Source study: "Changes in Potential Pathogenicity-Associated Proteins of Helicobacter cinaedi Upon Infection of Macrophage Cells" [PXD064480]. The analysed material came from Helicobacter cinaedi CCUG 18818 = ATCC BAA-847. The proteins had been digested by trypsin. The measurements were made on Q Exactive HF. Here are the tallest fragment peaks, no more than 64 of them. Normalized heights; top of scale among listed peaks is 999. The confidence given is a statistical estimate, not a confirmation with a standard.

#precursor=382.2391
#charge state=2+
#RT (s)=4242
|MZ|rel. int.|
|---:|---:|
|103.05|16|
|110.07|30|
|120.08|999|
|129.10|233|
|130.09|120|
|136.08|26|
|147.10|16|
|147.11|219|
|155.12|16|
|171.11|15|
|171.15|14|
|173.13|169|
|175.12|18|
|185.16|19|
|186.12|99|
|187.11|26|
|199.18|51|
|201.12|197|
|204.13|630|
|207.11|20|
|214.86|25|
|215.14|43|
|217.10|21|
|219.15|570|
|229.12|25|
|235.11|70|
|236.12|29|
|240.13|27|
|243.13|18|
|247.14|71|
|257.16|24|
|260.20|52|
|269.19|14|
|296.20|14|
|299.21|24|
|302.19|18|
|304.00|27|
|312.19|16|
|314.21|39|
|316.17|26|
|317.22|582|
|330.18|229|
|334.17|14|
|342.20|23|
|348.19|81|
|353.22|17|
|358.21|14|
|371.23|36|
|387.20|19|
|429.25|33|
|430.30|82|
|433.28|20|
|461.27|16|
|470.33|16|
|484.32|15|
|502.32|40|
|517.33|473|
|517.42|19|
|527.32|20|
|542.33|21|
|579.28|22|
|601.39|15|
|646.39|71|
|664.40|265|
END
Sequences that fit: {"VFSIIGK": "99%"}
PTMs: none; Elemental formula: C37H62N8O9; Precursor mass error: -0.4 ppm; Share of listed intensity explained: 88%; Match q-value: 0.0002; Protein match: Polyphosphate kinase (ppk, A0AAI8MNP2); Location: 573-579; Order taken from the database: none
Explained peaks: {"120.08": "imm(F)", "204.13": "y2", "317.22": "y3", "219.15": "a2", "517.33": "y5", "664.40": "y6", "129.10": "y1-H2O", "330.18": "internal FSI-H2O", "147.11": "y1", "201.12": "internal SI", "173.13": "internal SI-CO", "130.09": "y1-NH3", "186.12": "y2-H2O", "430.30": "y4", "348.19": "internal FSI", "646.39": "y6-H2O", "247.14": "b2", "235.11": "internal FS", "314.21": "internal SII", "371.23": "internal SIIG", "429.25": "b4-H2O", "316.17": "b3-H2O", "187.11": "y2-NH3", "299.21": "y3-H2O", "542.33": "b5-H2O", "217.10": "internal FS-H2O", "207.11": "internal FS-CO", "461.27": "internal FSII", "171.11": "internal IG", "334.17": "b3", "296.20": "internal SII-H2O"}